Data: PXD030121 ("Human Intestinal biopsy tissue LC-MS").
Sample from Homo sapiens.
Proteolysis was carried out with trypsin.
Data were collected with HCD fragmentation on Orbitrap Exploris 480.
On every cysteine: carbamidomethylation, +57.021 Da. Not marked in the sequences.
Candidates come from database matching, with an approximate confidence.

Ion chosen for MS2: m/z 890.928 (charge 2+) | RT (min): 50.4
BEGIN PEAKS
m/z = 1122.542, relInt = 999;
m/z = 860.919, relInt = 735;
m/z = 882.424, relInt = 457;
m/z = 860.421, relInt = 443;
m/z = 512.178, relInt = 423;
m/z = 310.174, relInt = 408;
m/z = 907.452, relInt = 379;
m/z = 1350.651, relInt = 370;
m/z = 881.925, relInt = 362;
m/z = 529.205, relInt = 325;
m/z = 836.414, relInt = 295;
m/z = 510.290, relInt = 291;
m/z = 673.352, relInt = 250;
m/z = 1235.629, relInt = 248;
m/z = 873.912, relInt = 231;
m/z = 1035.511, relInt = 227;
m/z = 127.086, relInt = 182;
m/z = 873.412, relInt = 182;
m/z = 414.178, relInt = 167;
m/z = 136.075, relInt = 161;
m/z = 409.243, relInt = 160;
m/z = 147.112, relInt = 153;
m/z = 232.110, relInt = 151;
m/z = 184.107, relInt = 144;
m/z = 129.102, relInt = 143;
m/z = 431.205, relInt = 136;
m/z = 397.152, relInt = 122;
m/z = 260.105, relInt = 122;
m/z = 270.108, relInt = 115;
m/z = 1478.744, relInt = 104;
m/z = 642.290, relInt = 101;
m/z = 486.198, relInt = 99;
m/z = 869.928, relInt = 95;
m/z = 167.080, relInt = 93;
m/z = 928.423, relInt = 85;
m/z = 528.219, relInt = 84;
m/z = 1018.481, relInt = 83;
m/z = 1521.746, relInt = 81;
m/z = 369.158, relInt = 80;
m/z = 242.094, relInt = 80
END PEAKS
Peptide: QMK[Carbamyl]DISQAYYTVYK, probability 90%
Elemental formula: C80H121N19O25S
Theoretical neutral mass: 1779.8502 Da
Share of listed intensity explained: 67%
Backbone bonds with an ion: 12 of 13
Protein: Annexin A3 (ANXA3, P12429)
Location: 124-137
Species: Homo sapiens
Interpreted peaks: 147.112 -> y1 +K | 310.174 -> y2 +Y | 409.243 -> y3 +V | 510.290 -> y4 +T | 673.352 -> y5 +Y | 836.414 -> y6 +Y | 907.452 -> y7 +A | 1035.511 -> y8 +Q | 1122.542 -> y9 +S | 1235.629 -> y10 +I | 1350.651 -> y11 +D | 1521.746 -> y12 +K[Carbamyl] | 260.105 -> b2 +QM | 431.205 -> b3 +K[Carbamyl] | 129.102 -> y1-H2O | 1018.481 -> y8-NH3 | 242.094 -> b2-H2O | 414.178 -> b3-NH3 | 528.219 -> b4-H2O | 529.205 -> b4-NH3 | 642.290 -> b5-NH3 | 928.423 -> b8-NH3 | 232.110 -> a2 | 881.925 -> parent-H2O 2+ | 136.075 -> imm. Y | 882.424 -> parent-H2O 2+ iso1